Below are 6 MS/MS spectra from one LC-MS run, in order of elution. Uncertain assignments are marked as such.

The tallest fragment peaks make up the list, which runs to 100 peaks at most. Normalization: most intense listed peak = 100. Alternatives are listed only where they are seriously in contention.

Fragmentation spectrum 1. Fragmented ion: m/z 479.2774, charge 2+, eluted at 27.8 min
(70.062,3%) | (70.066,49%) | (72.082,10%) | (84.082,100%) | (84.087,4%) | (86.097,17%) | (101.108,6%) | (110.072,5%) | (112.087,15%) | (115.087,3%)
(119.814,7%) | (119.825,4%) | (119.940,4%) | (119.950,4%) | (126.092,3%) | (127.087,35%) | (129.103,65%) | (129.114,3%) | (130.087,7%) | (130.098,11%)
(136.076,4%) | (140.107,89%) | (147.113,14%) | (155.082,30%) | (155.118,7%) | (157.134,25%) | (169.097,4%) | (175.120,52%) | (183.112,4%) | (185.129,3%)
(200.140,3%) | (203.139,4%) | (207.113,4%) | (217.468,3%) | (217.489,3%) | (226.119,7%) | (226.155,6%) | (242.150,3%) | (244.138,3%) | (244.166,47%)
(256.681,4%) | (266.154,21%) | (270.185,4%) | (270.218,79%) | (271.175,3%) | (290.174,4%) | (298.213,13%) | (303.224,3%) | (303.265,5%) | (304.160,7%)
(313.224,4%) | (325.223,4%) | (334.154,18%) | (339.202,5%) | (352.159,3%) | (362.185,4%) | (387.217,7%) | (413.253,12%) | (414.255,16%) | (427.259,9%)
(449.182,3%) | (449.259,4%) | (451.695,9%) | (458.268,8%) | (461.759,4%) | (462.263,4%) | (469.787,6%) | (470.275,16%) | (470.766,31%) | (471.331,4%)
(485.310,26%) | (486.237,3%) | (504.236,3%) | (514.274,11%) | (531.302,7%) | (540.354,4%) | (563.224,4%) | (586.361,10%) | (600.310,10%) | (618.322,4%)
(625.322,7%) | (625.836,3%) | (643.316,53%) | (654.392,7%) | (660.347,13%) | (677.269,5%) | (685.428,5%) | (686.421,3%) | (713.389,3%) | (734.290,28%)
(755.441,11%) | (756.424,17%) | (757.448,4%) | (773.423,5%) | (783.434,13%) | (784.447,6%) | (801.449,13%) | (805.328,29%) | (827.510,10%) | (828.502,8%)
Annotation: {"y1": 175.120, "y2": 304.160, "y4": 531.302, "y4²⁺": 266.154, "y5": 660.347, "y6": 773.423, "y6²⁺": 387.217, "b2": 298.213, "b3": 427.259, "b5": 654.392, "b6": 783.434, "y4-NH3": 514.274, "y5-NH3": 643.316, "a1": 157.134, "a2": 270.218, "a6": 755.441, "parent-H2O²⁺": 470.275, "parent-NH3²⁺": 470.766, "Imm-L/I": 86.097, "Imm-R-NH3": 112.087, "Imm-R": 129.114}
First choice: K[+56.0262]IEARER, 0.90

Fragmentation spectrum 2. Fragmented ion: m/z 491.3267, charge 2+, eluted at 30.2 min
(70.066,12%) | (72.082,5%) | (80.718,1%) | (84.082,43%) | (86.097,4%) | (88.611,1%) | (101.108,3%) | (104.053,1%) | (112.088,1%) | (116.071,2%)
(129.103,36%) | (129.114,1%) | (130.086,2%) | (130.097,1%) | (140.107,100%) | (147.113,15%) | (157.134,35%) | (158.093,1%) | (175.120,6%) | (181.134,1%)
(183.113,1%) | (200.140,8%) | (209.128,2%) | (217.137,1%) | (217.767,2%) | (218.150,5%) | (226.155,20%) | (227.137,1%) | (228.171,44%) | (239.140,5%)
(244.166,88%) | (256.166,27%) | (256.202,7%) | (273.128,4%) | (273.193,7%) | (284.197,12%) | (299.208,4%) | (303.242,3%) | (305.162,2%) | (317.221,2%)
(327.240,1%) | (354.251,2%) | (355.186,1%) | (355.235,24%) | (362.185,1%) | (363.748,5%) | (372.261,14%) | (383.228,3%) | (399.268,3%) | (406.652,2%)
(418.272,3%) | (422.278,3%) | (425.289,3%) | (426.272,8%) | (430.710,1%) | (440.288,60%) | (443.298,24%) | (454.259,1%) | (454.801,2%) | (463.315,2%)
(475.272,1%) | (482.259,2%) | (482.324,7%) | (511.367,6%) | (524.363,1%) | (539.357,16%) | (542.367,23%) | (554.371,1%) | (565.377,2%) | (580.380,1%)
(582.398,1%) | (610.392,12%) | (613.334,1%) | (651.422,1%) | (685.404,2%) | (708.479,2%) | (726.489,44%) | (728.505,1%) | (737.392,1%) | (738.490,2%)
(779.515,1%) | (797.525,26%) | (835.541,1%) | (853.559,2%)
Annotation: {"y1": 147.113, "y2": 244.166, "y3": 372.261, "y4": 443.298, "y5": 542.367, "y6": 726.489, "y6²⁺": 363.748, "y7": 797.525, "y7²⁺": 399.268, "b2": 256.166, "b3": 440.288, "b4": 539.357, "b5": 610.392, "b6": 738.490, "b7": 835.541, "b7²⁺": 418.272, "y1-H2O": 129.103, "y1-NH3": 130.086, "y2-H2O": 226.155, "y2-NH3": 227.137, "y3-H2O": 354.251, "y3-NH3": 355.235, "y4-H2O": 425.289, "y4-NH3": 426.272, "b2-NH3": 239.140, "b3-H2O": 422.278, "a1": 157.134, "a2": 228.171, "a5": 582.398, "parent-H2O²⁺": 482.324, "int(AK)": 200.140, "int(K[+56.0262]V-CO)": 256.202, "int(K[+56.0262]V)": 284.197, "int(VAK)": 299.208, "Imm-P": 70.066, "Imm-V": 72.082, "Imm-K-NH3": 84.082, "Imm-K": 101.108}
First choice: K[+56.0262]AK[+56.0262]VAKPK, 0.80 / [+56.0262]-KAK[+56.0262]VAKPK, 0.10

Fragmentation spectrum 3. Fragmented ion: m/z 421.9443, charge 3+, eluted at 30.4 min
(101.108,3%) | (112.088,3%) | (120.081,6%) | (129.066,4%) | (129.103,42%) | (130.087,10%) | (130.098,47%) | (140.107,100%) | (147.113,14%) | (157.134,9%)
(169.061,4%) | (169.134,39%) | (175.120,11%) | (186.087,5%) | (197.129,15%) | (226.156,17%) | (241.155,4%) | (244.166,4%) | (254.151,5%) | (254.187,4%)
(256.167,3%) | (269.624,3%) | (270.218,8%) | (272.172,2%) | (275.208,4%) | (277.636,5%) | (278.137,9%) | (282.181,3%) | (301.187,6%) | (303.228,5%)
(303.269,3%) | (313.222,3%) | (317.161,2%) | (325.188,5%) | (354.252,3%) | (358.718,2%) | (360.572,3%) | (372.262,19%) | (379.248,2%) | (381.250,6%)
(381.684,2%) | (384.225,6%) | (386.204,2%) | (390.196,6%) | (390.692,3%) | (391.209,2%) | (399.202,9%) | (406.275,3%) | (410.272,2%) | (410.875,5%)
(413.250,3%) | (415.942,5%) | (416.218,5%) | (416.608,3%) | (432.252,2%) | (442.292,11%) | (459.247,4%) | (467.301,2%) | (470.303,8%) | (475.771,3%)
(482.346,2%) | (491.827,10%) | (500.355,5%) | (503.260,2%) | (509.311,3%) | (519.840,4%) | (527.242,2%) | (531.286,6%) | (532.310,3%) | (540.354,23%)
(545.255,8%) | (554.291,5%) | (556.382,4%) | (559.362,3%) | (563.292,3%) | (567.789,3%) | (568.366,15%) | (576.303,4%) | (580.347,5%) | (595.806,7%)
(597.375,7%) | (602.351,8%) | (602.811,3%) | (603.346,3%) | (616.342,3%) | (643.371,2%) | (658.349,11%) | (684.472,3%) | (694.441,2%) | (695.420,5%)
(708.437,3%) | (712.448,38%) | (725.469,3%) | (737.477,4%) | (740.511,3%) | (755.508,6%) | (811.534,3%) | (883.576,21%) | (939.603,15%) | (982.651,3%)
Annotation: {"y1": 147.113, "y2": 275.208, "y3": 372.262, "y4": 500.355, "y5": 684.472, "y6": 755.508, "y8": 883.576, "y8²⁺": 442.292, "y9": 982.651, "y9²⁺": 491.827, "y10²⁺": 540.354, "y10³⁺": 360.572, "b2": 282.181, "b3": 381.250, "b5": 509.311, "b6": 580.347, "b10²⁺": 559.362, "y1-H2O": 129.103, "y1-NH3": 130.087, "y3-H2O": 354.252, "y4-H2O": 482.346, "a1": 157.134, "a2": 254.187, "parent-H2O³⁺": 415.942, "int(PVG)": 254.151, "int(PVGA)": 325.188, "int(GAAK[+56.0262])": 384.225, "Imm-K": 101.108}
First choice: K[+56.0262]PVGAAK[+56.0262]KPKK, 0.65 / K[+56.0262]PVGAAKK[+56.0262]PKK, 0.25

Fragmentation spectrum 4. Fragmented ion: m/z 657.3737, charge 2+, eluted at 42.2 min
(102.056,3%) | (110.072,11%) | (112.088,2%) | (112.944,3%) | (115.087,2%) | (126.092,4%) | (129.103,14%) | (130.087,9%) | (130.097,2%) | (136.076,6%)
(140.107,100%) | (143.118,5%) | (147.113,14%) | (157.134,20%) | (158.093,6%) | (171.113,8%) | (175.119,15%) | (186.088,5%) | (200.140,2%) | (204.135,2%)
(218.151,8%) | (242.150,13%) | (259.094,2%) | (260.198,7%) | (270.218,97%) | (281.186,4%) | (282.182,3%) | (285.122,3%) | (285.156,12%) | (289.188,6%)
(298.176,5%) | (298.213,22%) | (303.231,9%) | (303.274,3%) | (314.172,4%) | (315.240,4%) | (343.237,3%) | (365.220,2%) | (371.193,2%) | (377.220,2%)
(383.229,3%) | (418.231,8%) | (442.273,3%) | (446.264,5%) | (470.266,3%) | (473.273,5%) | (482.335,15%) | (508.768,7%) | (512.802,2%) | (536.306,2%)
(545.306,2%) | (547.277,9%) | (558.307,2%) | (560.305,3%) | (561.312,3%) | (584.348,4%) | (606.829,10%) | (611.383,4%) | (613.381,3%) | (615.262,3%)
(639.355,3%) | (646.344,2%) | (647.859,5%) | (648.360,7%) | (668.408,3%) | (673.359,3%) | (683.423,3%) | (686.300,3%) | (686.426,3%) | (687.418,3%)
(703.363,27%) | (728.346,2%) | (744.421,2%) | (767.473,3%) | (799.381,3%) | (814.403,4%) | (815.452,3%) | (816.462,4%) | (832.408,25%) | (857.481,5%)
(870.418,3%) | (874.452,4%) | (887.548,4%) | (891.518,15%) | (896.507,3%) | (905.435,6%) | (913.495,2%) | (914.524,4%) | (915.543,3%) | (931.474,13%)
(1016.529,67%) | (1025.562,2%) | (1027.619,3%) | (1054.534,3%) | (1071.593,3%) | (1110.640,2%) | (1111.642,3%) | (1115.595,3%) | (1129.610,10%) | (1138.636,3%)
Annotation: {"y1": 147.113, "y2": 218.151, "y3": 289.188, "y4": 418.231, "y5": 547.277, "y6": 646.344, "y7": 703.363, "y8": 832.408, "y9": 1016.529, "y9²⁺": 508.768, "y10": 1129.610, "b2": 298.213, "b3": 482.335, "b4": 611.383, "b6": 767.473, "b7": 896.507, "b8": 1025.562, "y1-H2O": 129.103, "y1-NH3": 130.087, "y2-H2O": 200.140, "y8-H2O": 814.403, "b2-NH3": 281.186, "a1": 157.134, "a2": 270.218, "parent-H2O²⁺": 648.360, "int(EE)": 259.094, "int(K[+56.0262]E)": 314.172, "int(K[+56.0262]EG)": 371.193, "int(K[+56.0262]EGV)": 470.266, "Imm-E": 102.056}
First choice: K[+56.0262]IK[+56.0262]EGVEEAAK, 0.90

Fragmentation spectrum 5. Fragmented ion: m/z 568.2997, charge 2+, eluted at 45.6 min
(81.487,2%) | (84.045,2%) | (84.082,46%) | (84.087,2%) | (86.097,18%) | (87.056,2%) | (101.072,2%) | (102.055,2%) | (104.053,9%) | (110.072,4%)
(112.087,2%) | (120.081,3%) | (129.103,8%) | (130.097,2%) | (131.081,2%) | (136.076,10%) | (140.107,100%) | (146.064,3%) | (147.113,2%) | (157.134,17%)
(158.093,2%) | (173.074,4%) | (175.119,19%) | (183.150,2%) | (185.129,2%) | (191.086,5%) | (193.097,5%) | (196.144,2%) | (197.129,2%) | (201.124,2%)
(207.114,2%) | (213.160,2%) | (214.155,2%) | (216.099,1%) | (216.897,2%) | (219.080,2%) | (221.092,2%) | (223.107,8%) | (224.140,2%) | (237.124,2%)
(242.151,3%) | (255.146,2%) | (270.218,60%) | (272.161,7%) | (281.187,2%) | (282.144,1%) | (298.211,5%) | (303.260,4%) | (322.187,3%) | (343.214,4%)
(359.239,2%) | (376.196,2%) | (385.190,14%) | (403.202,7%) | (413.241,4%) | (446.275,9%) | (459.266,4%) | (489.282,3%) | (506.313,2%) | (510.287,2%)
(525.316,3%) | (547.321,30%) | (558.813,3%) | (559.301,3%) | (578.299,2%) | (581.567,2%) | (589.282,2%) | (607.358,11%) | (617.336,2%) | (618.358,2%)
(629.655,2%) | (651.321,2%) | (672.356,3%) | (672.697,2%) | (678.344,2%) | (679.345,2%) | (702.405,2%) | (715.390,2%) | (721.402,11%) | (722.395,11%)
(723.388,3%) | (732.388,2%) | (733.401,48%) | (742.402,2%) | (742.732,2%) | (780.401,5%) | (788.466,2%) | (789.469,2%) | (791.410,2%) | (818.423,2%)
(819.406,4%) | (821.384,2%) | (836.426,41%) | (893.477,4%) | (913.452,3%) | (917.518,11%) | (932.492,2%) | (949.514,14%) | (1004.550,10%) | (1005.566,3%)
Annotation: {"y1": 175.119, "y2": 359.239, "y3": 446.275, "y4": 547.321, "y5": 733.401, "y6": 917.518, "y6²⁺": 459.266, "y7": 1004.550, "b2": 219.080, "b3": 403.202, "b4": 589.282, "y1-NH3": 158.093, "y5-H2O": 715.390, "b3-H2O": 385.190, "a2": 191.086, "parent-H2O²⁺": 559.301, "Imm-M": 104.053, "Imm-R-NH3": 112.087}
First choice: MSK[+56.0262]WTSK[+56.0262]R, 0.90

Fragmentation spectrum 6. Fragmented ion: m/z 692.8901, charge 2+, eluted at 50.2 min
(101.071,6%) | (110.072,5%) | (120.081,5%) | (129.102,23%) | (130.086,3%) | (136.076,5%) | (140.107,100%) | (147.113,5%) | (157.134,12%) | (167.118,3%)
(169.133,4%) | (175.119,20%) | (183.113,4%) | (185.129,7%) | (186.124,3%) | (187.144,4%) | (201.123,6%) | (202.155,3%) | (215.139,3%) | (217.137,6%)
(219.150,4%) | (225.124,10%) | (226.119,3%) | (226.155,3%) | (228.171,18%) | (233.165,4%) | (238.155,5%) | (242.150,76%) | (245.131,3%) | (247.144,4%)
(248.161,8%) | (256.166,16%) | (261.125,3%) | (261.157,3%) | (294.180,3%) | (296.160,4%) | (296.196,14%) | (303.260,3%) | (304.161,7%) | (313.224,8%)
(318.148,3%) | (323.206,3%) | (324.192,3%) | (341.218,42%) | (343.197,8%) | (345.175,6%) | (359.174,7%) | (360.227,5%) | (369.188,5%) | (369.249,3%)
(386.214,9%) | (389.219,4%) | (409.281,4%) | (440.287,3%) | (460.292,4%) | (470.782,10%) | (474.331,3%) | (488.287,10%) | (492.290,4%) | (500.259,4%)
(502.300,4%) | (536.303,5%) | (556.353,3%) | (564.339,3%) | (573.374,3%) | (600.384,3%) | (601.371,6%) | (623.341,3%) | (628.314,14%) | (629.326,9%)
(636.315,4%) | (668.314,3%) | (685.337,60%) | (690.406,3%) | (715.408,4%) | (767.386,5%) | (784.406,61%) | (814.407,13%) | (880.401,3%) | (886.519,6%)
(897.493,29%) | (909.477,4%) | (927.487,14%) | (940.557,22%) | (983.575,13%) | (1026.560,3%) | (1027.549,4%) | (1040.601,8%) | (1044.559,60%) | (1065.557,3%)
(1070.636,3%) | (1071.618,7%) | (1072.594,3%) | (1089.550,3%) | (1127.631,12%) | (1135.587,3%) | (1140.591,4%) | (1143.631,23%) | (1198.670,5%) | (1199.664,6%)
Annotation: {"y1": 175.119, "y3": 386.214, "y4": 500.259, "y6": 628.314, "y7": 685.337, "y8": 784.406, "y9": 897.493, "y10": 1044.559, "y11": 1143.631, "b2": 242.150, "b3": 341.218, "b4": 488.287, "b5": 601.371, "y3-NH3": 369.188, "y7-NH3": 668.314, "y8-NH3": 767.386, "b2-NH3": 225.124, "b3-H2O": 323.206, "b3-NH3": 324.192, "a3": 313.224, "a4": 460.292, "a5": 573.374, "int(VF-CO)": 219.150, "int(VF)": 247.144, "int(VFI)": 360.227, "Imm-F": 120.081}
First choice: GK[+56.0262]VFIVGGANPNR, 0.90

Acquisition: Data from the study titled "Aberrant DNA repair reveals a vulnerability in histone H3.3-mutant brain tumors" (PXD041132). Sample: Homo sapiens. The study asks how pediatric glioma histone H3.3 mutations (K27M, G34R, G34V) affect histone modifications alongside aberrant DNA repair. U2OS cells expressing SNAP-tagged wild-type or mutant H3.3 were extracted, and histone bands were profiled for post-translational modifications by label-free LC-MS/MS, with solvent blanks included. Total extracts run on SDS-PAGE; histone and SNAP-H3.3 bands excised, propionylated, trypsin digested, C8 StageTip cleaned; C18 nanoLC 50-min gradient, Q Exactive HF DDA top10. Recorded for this sample: strain: U2OS; material: cells (histone gel bands from total extract). Digestion protease: trypsin. Peptides were fragmented with HCD and the spectra were recorded on Q Exactive HF.